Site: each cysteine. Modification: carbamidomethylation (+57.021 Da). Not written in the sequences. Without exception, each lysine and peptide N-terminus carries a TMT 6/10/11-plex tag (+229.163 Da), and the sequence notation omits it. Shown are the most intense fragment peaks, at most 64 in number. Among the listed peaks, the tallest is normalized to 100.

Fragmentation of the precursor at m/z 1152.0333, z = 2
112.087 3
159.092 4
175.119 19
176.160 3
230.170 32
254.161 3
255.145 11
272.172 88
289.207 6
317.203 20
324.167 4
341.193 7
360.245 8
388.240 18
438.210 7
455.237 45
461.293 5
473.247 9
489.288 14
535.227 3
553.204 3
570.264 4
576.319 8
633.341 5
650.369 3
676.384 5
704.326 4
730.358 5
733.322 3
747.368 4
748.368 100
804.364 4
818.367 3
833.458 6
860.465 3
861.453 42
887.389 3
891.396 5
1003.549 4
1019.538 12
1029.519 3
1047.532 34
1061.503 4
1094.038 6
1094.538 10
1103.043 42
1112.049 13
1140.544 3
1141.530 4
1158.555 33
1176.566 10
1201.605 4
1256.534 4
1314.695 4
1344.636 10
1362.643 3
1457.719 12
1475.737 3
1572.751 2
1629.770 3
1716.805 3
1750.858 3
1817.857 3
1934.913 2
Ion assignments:
- 175.119: y1 +R
- 272.172: y2 +P
- 1256.534: y11
- 317.203: b1 +S
- 388.240: b2 +A
- 489.288: b3 +T
- 576.319: b4 +S
- 633.341: b5 +G
- 748.368: b6 +D
- 861.453: b7 +I
- 1047.532: b8 +W
- 1201.605: b10 +PG
- 1314.695: b11 +L
- 1750.858: b15
- 254.161: y2-18
- 255.145: y2-17
- 341.193: y3-98
- 455.237: y4-98
- 570.264: y5-98
- 733.322: y6-98
- 804.364: y7-98
- 891.396: y8-98
- 1061.503: y10-98
- 1158.555: y11-98
- 1344.636: y12-98
- 1457.719: y13-98
- 1572.751: y14-98
- 1629.770: y15-98
- 1716.805: y16-98
- 1817.857: y17-98
- 730.358: b6-18
- 1029.519: b8-18
- 289.207: a1
- 360.245: a2
- 461.293: a3
- 833.458: a7
- 1019.538: a8
- 1103.043: precursor-98^2+
- 112.087: immonium R-17
- 159.092: immonium W
- 230.170: whole tag
Plausible peptides:
#1 SATSGDIWPGLSAYDNS[Phospho]PR (very strong)
Modified residues: phosphorylation on S17
Elemental formula: C94[13C]4H149N25[15N]O36P
Calculated mass: 2302.0470 Da
Precursor mass error: +2.2 ppm
Matched intensity: 85%
Neutral mass: 2302.052 Da
Order not shown by the fragments: P9-G10, S12-D15, N16-S17

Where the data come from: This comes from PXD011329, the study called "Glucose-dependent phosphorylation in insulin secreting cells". Sample: Rattus norvegicus. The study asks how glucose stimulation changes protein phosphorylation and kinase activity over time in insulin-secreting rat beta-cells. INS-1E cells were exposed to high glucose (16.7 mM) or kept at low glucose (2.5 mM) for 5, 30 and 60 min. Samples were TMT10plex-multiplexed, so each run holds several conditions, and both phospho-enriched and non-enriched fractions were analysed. The sample: strain: INS-1E; material: cell lysate; medium: Krebs-Ringer bicarbonate HEPES buffer; extract: TiO2 phosphopeptide-enriched; multiplexed conditions: high glucose 16.7 mM and low glucose 2.5 mM at 5, 30 and 60 min. Cleaved with trypsin. Note that the instrument was LTQ Orbitrap Elite.